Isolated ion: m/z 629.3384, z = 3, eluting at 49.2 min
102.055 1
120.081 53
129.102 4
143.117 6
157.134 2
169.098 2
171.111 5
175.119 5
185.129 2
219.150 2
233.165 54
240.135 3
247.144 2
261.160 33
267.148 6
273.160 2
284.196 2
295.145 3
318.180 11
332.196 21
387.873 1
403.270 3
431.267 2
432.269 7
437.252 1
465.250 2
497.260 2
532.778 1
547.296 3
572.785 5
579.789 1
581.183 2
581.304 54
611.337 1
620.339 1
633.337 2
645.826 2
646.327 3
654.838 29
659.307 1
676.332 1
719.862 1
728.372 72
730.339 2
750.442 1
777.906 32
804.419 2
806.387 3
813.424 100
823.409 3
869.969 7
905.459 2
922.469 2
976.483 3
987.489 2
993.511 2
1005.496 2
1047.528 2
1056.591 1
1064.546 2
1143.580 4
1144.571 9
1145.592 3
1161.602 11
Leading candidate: FLAVFFPAAVFEDTRR - 0.99
PTMs: none
Elemental formula: C91H132N22O22
Theoretical neutral mass: 1884.9887 Da
Precursor error: +2.5 ppm
Intensity explained: 95%
Cleavages seen: 14 of 15
Ion assignments: y(14)²⁺ (813.424) | y(12)²⁺ (728.372) | y(10)²⁺ (581.304) | a(2) (233.165) | Imm-F (120.081) | b(2) (261.160) | y(13)²⁺ (777.906) | y(11)²⁺ (654.838) | b(3) (332.196) | y(10) (1161.602) | AVF internal (318.180) | y(10)-NH3 (1144.571) | y(3) (432.269) | y(15)²⁺ (869.969) | AV-CO internal (143.117) | FF-CO internal (267.148) | y(1) (175.119) | AV internal (171.111) | y(10)-NH3²⁺ (572.785) | y(10)-H2O (1143.580) | a(4) (403.270) | FF internal (295.145) | y(6)-NH3 (806.387) | y(6) (823.409) | y(8)-NH3 (976.483) | y(4) (547.296) | y(11)-NH3²⁺ (646.327) | PAA internal (240.135) | y(8) (993.511) | VF internal (247.144) | y(7) (922.469) | LA internal (185.129) | LA-CO internal (157.134) | AVFF internal (465.250) | y(9) (1064.546) | y(14)-H2O²⁺ (804.419) | VF-CO internal (219.150) | PA internal (169.098) | y(8)²⁺ (497.260) | y(11)-H2O²⁺ (645.826) | LAV internal (284.196) | b(4) (431.267) | y(9)-NH3 (1047.528) | y(12)-NH3²⁺ (719.862) | y(9)²⁺ (532.778) | y(5) (676.332) | y(5)-NH3 (659.307) | Imm-E (102.055)

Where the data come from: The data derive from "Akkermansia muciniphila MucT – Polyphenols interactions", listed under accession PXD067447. The sample was taken from Akkermansia muciniphila ATCC BAA-835. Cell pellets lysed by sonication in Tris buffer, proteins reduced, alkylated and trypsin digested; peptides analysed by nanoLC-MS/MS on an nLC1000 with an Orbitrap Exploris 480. Recorded for this sample: strain: MucT (ATCC BAA-835); material: cells; medium: basal medium; treatment: vehicle control; time: 12 h. Digestion of the proteins employed trypsin. Recorded with HCD fragmentation (instrument: Orbitrap Exploris 480).